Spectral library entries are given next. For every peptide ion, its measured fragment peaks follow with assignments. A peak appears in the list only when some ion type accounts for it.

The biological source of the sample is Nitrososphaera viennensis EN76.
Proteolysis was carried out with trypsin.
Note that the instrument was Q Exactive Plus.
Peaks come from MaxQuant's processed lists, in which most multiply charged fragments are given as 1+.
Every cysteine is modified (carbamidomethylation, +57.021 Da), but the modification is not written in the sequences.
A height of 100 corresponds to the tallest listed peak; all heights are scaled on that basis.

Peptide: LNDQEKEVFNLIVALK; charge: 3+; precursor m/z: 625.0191
129.102	85	y1-H2O
147.113	75	y1
211.108	16	b2-NH3
228.134	97	b2
260.197	29	y2
331.234	100	y3
375.202	24	int. FNL
430.303	92	y4
543.389	46	y5
656.470	41	y6
770.518	17	y7
857.401	24	b7
956.470	38	b8
Confidence in the match: 99%